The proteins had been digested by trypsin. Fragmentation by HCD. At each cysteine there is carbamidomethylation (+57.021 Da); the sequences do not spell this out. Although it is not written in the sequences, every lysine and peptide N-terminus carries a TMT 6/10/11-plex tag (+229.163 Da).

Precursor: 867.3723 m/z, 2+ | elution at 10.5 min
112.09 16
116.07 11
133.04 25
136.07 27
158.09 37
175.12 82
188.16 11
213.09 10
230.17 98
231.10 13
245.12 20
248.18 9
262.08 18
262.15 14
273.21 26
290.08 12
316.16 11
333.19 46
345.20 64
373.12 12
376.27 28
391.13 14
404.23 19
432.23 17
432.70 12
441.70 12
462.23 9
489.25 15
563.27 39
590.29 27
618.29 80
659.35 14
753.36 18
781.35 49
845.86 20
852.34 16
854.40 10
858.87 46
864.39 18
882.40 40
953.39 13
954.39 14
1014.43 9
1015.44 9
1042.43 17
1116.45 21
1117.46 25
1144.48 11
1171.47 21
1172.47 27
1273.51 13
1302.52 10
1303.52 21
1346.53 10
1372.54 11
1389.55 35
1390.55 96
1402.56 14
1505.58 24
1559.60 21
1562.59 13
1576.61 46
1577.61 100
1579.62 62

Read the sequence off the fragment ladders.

The 2+ precursor ion, m/z 867.3723, has neutral mass 1732.730 Da.

y series | from C-terminus | start H2O + H+ (19.018):
y1 175.12: +156.10 = R
y2 262.15: +87.03 = S
y3 333.19: +71.04 = A
y4 462.23: +129.04 = E
y5 563.27: +101.04 = T
y7 852.34: +289.07 = perhaps C(+57.02) + E (order unknown)
y8 953.39: +101.05 = T
y9 1116.45: +163.06 = Y
y(n) 1302.52: +186.07 = perhaps W, or A + D, or E + G (order unknown)
y(n) 1389.55: +87.03 = S
Delta (MH+ - last y): 344.19 = D with the terminal +229.16

Here is the b series, read from the N-terminus and starting from a proton (1.007):
b1 345.20: +344.19 = D with the terminal +229.16
b2 432.23: +87.03 = S
b3 489.25: +57.02 = G
b4 618.29: +129.04 = E
b5 781.35: +163.06 = Y
b6 882.40: +101.05 = T
b7 1042.43: +160.03 = C(+57.02)
b8 1171.47: +129.04 = E

We match the spectrum to DSGEYTCETEASR, calculated mass 1732.741 Da.

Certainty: firm, 99%
Marked peaks: 230.17 -> cleaved tag; 175.12 -> y1; 618.29 -> b4; 345.20 -> b1; 781.35 -> b5; 333.19 -> y3; 882.40 -> b6; 563.27 -> y5; 158.09 -> y1-NH3; 1389.55 -> y12; 136.07 -> Y immonium; 1172.47 -> b8 isotope; 590.29 -> a4; 133.04 -> C(cam) immonium; 1117.46 -> y9 isotope; 1116.45 -> y9; 1171.47 -> b8; 245.12 -> y2-NH3; 404.23 -> a2; 262.08 -> TC internal; 864.39 -> b6-H2O; 753.36 -> a5; 432.23 -> b2; 1042.43 -> b7; 112.09 -> R-NH3 immonium; 852.34 -> y7; 489.25 -> b3; 954.39 -> y8 isotope; 391.13 -> TCE internal; 262.15 -> y2; 953.39 -> y8; 231.10 -> ET internal; 373.12 -> TCE-H2O internal; 290.08 -> CE internal; 316.16 -> y3-NH3; 1302.52 -> y11; 854.40 -> a6; 213.09 -> ET-H2O internal; 462.23 -> y4; 1015.44 -> a7 isotope; 1014.43 -> a7